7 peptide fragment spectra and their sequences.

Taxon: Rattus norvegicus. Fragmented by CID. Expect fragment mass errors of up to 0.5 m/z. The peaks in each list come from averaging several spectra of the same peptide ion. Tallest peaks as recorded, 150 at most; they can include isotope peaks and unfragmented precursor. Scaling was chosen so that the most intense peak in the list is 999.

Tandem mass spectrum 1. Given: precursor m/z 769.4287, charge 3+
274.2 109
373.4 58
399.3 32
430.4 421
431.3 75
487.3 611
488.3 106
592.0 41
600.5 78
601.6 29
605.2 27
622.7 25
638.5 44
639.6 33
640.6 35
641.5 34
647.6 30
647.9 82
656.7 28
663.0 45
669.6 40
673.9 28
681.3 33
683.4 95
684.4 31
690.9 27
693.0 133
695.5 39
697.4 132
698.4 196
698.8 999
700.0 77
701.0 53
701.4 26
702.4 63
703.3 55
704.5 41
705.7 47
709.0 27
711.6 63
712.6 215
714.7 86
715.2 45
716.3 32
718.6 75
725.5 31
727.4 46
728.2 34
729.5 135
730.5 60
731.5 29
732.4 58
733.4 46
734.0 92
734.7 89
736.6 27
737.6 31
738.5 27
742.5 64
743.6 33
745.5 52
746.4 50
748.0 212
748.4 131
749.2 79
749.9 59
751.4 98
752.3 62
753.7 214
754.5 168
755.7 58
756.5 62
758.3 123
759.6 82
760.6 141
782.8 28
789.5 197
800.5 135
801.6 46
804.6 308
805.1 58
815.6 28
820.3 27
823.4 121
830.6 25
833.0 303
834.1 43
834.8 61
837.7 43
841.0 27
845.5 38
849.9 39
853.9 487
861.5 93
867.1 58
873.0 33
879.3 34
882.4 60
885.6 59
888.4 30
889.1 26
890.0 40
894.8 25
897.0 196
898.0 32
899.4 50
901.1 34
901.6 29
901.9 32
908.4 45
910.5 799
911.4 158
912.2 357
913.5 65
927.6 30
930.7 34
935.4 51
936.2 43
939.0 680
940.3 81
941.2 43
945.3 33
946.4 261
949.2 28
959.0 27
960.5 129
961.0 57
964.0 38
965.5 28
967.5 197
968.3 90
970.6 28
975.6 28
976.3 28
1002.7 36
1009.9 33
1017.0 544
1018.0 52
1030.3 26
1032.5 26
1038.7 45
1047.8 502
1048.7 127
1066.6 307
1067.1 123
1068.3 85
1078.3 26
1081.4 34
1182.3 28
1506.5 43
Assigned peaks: y2 (274.2), y3 (373.4), y4 (430.4), y4 isotope (431.3), y5 (487.3), y5 isotope (488.3), y6 (600.5), y6 isotope (601.6), b7 (638.5), b8 (695.5), b15 2+ (697.4), y7-NH3 (712.6), y7 (729.5), y7 isotope (730.5), b9-H2O (748.4), b17 2+ (789.5), y8 (800.5), y8 isotope (801.6), b18 2+ (853.9), b19 2+ (910.5), b20 2+ (939.0), b21 2+ (967.5), b22 2+ (1017.0), y22 2+ (1047.8), b23 2+ (1066.6)
Proposed sequence: VIPGAAEGASDLAQLLAELGGVVR - 99%
Molecular formula: C101H172N28O33 | Order not fixed by the main ion series: V1-I2, P3-E7, A9-L15

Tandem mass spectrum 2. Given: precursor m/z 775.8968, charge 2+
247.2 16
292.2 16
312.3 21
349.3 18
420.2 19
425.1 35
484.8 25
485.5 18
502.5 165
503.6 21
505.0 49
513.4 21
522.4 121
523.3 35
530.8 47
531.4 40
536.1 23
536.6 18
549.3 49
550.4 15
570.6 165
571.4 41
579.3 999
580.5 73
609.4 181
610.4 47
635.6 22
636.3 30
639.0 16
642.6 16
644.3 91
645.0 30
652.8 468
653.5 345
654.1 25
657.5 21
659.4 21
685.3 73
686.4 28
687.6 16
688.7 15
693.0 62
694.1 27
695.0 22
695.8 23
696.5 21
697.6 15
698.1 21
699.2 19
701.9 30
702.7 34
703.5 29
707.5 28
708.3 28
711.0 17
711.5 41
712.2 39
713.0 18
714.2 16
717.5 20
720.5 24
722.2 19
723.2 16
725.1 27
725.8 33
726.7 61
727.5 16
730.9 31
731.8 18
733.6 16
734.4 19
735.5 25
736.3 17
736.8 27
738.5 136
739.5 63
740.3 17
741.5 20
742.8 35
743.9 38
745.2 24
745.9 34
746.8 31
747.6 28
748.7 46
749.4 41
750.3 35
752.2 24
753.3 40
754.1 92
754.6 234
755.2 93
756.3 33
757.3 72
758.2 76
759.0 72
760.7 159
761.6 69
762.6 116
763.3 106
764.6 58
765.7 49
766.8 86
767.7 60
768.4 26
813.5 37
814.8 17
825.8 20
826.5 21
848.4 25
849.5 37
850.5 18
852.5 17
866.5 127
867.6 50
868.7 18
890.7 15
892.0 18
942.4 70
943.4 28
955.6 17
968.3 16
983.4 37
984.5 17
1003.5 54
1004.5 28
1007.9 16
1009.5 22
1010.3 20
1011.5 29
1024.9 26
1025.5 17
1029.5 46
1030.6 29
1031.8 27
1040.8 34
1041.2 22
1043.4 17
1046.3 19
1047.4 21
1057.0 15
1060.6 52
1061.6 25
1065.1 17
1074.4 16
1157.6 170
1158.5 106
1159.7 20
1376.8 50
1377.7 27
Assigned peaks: y2 (312.3), y8 2+ (502.5), y4 (522.4), y4 isotope (523.3), y10-H2O 2+ (570.6), y10 2+ (579.3), y5 (609.4), y5 isotope (610.4), y11 2+ (652.8), b6 (685.3), b6 isotope (686.4), y6-H2O (720.5), y6 (738.5), y6 isotope (739.5), precursor-H2O 2+ (766.8), b7 (813.5), y7-NH3 (849.5), y7-NH3 isotope (850.5), y7 (866.5), y7 isotope (867.6), b8 (942.4), b8 isotope (943.4), y8 (1003.5), y8 isotope (1004.5), b9-H2O (1011.5), b9 (1029.5), b9 isotope (1030.6), y9 (1060.6), y9 isotope (1061.6), y10 (1157.6), y10 isotope (1158.5), b12 (1376.8), b12 isotope (1377.7)
Proposed sequence: VFFPGHQESPLHR - 99%
Molecular formula: C72H103N21O18 | Order not fixed by the main ion series: V1-F2, P10-L11

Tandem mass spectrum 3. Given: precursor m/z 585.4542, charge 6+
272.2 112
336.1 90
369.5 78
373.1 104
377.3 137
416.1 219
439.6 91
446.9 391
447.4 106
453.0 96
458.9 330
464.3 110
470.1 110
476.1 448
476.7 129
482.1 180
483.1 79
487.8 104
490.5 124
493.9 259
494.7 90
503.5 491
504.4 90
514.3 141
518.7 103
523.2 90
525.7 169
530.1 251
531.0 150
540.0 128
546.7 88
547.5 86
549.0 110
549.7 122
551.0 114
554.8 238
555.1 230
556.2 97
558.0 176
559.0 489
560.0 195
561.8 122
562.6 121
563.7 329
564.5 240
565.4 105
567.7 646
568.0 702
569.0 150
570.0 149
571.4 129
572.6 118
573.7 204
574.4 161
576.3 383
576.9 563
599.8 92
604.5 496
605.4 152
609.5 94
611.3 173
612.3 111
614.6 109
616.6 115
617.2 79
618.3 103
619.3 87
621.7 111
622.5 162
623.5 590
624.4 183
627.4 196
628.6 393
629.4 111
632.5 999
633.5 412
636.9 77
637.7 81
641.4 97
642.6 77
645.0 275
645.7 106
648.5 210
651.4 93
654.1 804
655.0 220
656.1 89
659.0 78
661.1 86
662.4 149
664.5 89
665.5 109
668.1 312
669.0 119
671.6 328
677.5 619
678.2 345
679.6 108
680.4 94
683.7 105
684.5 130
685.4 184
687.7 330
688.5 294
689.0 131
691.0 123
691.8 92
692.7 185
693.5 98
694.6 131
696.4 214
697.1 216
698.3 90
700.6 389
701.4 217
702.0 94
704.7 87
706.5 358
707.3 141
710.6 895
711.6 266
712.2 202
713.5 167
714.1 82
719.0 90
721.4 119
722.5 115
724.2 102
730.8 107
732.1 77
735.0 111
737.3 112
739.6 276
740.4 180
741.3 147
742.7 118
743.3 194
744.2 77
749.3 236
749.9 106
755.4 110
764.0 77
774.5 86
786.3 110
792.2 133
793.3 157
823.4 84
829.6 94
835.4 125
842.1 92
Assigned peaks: y3 (377.3), y4 (514.3), b11 2+ (604.5), y5 (627.4), b17 3+ (628.6), b12 2+ (654.1), b18 3+ (677.5), b19 3+ (706.5), b13 2+ (710.6), y6 (755.4)
Proposed sequence: RDPSVGEHTVEVLKDYGFSQEEIHQLHSDR - 99%
Molecular formula: C151H231N45O52 | Order not fixed by the main ion series: R1-E11, K14-G17, Q20-H24, S28-R30

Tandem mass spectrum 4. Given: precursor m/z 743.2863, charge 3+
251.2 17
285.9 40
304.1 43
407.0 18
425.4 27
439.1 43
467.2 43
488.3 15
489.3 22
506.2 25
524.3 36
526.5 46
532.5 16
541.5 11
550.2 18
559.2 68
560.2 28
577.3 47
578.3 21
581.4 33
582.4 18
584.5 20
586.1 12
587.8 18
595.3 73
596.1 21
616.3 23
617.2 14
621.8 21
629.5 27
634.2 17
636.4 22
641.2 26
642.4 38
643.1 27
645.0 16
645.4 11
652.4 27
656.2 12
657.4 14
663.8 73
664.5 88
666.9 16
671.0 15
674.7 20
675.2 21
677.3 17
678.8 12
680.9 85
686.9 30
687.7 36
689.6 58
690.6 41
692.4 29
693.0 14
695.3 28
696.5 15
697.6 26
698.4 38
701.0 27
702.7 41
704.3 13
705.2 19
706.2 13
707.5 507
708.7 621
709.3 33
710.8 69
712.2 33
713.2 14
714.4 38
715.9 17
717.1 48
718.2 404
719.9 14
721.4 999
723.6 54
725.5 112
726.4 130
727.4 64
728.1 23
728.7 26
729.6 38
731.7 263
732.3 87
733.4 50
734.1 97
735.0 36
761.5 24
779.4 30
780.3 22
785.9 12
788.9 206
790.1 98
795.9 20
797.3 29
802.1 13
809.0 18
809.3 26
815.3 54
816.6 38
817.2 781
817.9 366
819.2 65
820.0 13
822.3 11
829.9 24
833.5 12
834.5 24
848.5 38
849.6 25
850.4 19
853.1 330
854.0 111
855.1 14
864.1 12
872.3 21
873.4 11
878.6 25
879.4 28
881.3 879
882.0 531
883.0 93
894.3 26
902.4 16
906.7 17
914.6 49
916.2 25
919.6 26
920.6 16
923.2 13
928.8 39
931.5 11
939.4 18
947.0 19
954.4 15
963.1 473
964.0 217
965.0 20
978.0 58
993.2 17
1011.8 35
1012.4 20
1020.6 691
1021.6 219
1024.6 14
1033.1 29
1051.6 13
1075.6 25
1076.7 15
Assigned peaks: b3 (304.1), b4 (467.2), y17 3+ or b13-H2O 2+ (680.9), y11 2+ (707.5), y5 (718.2), y12 2+ (788.9), y13 2+ (817.2), y14 2+ or b16 2+ (853.1), y15 2+ (881.3), y16 2+ (963.1), y17 2+ (1020.6)
Proposed sequence: STDYGAGYSC[Carbamidomethyl]DSDMHGWYR - 99%
Molecular formula: C94H126N26O34S2 | Order not fixed by the main ion series: S1-T2, G5-A6, S9-M14, H15-R19

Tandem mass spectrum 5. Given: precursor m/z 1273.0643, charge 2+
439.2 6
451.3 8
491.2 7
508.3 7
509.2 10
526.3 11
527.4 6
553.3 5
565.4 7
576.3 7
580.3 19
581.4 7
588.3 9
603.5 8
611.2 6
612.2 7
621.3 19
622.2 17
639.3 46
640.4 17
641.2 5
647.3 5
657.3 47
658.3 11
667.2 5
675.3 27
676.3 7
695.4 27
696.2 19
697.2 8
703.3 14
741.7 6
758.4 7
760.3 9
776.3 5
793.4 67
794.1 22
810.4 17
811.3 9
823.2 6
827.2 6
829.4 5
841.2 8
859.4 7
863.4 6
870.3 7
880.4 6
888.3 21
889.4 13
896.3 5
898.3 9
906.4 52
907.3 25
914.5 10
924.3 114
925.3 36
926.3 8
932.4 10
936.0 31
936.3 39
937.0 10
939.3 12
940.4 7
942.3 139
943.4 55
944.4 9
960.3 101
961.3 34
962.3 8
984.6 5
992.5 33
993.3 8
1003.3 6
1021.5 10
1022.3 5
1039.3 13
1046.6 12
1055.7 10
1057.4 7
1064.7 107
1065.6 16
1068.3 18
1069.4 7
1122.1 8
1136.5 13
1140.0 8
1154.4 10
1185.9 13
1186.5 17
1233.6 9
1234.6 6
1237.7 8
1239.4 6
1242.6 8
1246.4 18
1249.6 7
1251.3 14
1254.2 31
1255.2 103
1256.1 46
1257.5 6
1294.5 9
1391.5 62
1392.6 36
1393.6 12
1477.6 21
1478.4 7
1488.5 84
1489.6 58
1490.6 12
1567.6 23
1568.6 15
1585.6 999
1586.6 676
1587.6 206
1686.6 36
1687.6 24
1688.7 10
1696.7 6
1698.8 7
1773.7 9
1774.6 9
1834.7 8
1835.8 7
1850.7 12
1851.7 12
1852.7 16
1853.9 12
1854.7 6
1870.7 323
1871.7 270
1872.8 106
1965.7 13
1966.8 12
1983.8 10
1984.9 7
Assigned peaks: b8-H2O (657.3), b8-H2O isotope (658.3), b8 (675.3), b8 isotope (676.3), y5 (695.4), y16 2+ (936.3), b11-H2O (942.3), b11-H2O isotope (943.4), b11 (960.3), b11 isotope (961.3), y17 2+ (992.5), y19 2+ (1064.7), y11 (1391.5), y11 isotope (1392.6), b16 (1477.6), b16 isotope (1478.4), y12 (1488.5), y12 isotope (1489.6), y13-H2O (1567.6), y13 (1585.6), y13 isotope (1586.6), y14 (1686.6), y14 isotope (1687.6), y16 (1870.7), y16 isotope (1871.7)
Proposed sequence: SSGADGSLPSTPPPPEEEDDELYR - 99%
Molecular formula: C107H161N27O45 | Order not fixed by the main ion series: S1-D5, G6-S7, P9-S10, P14-E16, E17-D19, D20-R24

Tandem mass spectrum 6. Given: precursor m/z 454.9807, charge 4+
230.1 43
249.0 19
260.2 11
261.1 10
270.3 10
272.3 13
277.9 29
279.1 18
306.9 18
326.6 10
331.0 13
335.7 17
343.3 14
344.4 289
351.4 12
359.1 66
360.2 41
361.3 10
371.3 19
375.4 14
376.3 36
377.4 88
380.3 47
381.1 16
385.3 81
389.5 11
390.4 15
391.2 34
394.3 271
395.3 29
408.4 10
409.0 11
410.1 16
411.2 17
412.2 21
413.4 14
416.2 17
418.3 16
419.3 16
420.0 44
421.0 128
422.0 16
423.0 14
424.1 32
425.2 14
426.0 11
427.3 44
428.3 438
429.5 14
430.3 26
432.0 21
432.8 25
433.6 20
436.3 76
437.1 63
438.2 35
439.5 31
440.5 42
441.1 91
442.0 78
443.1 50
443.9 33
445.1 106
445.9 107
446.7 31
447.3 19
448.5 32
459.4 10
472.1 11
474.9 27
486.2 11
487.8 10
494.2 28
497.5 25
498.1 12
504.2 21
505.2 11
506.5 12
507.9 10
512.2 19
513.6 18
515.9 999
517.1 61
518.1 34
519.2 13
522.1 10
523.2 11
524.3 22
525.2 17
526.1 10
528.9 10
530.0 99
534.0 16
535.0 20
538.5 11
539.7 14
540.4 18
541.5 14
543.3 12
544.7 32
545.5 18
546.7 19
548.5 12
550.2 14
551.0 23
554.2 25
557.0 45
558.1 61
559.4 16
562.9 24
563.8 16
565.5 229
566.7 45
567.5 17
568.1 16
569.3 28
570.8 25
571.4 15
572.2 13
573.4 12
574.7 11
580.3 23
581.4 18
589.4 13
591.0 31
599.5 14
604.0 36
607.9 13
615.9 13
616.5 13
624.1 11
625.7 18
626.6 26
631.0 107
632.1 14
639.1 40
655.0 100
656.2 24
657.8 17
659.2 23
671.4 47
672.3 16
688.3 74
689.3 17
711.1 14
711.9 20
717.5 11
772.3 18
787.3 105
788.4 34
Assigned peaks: b2 (230.1), y9 3+ or b6 2+ (344.4), y10 3+ (377.4), b7 2+ (394.3), y11 3+ (421.0), b4 (428.3), y9 2+ (515.9), y14 3+ (530.0), y5 (554.2), y10 2+ (565.5), y11 2+ (631.0), b6 (688.3), b6 isotope (689.3), b7 (787.3)
Proposed sequence: TKPTEMVIEAYGHGQR - 99%
Molecular formula: C78H125N23O25S | Order not fixed by the main ion series: T1-K2, P3-T4, I8-Y11, G12-R16

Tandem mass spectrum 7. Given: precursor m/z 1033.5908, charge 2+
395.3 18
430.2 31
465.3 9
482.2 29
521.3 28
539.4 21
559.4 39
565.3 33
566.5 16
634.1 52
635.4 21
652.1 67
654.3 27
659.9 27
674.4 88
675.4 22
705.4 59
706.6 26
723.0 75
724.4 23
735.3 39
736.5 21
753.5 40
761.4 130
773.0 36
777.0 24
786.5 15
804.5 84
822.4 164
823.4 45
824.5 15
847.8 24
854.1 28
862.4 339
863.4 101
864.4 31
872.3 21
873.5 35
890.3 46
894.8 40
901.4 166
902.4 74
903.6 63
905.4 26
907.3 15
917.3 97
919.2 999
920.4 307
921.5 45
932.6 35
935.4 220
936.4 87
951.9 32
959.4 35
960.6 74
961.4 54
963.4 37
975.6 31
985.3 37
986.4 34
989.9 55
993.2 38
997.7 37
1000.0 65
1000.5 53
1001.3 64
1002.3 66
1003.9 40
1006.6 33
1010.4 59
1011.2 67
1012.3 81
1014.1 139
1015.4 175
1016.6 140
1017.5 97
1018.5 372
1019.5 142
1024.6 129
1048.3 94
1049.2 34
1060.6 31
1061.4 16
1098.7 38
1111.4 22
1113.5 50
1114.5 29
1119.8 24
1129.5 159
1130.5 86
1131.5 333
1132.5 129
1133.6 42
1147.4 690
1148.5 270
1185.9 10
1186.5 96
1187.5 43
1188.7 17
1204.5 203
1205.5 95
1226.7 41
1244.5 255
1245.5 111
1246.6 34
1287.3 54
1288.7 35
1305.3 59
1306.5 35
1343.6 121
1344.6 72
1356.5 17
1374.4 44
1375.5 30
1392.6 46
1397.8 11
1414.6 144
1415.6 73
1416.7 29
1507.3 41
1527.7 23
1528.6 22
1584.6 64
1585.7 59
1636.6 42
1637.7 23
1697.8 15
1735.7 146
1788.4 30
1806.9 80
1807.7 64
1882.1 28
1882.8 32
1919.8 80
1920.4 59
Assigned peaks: y4 (430.2), b5 (482.2), b7-H2O (634.1), b7 (652.1), y6 (674.4), y6 isotope (675.4), y7 (761.4), b9 (822.4), b9 isotope (823.4), y8 (862.4), y8 isotope (863.4), y9-H2O (901.4), b10-H2O (917.3), y9 (919.2), b10 (935.4), b10 isotope (936.4), y10-NH3 (1001.3), y10 (1018.5), y10 isotope (1019.5), precursor-H2O 2+ (1024.6), b11 (1048.3), b11 isotope (1049.2), y11-H2O (1113.5), b12-H2O (1129.5), b12-H2O isotope (1130.5), y11 (1131.5), y11 isotope (1132.5), b12 (1147.4), b12 isotope (1148.5), b13-H2O (1186.5), b13-H2O isotope (1187.5), b13 (1204.5), b13 isotope (1205.5), y12 (1244.5), y12 isotope (1245.5), y13 (1343.6), y13 isotope (1344.6), b15 (1392.6), y14 (1414.6), y14 isotope (1415.6), y15 (1527.7), y15 isotope (1528.6), b17 (1636.6), b17 isotope (1637.7), b18 (1735.7), b19 (1806.9), b20 (1919.8)
Proposed sequence: SPPSIGIAVILVGTSDEVAIK - 99%
Molecular formula: C93H160N22O30 | Order not fixed by the main ion series: S1-I5, D16-E17